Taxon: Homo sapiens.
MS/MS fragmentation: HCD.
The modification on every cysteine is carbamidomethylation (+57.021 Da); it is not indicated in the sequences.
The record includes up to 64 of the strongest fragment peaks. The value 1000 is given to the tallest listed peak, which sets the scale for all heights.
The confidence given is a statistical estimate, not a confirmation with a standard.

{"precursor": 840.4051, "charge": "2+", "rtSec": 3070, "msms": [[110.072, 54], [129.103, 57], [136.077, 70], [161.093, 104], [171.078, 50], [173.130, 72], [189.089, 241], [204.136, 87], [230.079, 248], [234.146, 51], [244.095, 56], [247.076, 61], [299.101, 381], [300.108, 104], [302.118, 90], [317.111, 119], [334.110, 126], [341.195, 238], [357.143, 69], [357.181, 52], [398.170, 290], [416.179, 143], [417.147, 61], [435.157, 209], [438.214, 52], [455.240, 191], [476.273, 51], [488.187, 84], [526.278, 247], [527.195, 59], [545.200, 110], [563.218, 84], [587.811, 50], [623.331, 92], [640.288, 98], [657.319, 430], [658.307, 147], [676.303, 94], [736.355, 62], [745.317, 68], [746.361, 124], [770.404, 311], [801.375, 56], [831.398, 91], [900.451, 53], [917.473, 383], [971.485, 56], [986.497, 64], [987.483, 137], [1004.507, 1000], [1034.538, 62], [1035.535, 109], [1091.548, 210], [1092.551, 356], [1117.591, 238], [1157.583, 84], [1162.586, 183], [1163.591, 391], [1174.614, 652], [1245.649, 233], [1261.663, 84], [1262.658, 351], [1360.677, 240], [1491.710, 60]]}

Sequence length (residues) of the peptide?
Residues: 16.

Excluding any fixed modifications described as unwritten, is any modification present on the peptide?
No, nothing to report.

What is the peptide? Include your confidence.
TSMDAGLSFIMANHGK (confident, 99%)

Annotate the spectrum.
Imm-H 110.072, y1-H2O 129.103, a2 161.093, b2-H2O 171.078, b2 189.089, y2 204.136, int. DAG 244.095, int. MD 247.076, b3-H2O 302.118, int. SMD 334.110, y3 341.195, int. DAGL 357.181, b4-H2O 417.147, b4 435.157, y4-NH3 438.214, y4 455.240, b5-H2O 488.187, y5 526.278, b6 563.218, y11++ 587.811, y12++ 623.331, y6-NH3 640.288, y6 657.319, b7 676.303, b8-H2O 745.317, y14++ 746.361, y7 770.404, parent-H2O++ 831.398, y8-NH3 900.451, y8 917.473, y9-H2O 986.497, y9-NH3 987.483, y9 1004.507, y10 1117.591, y11-NH3 1157.583, y11 1174.614, y12 1245.649, y13 1360.677, y14 1491.710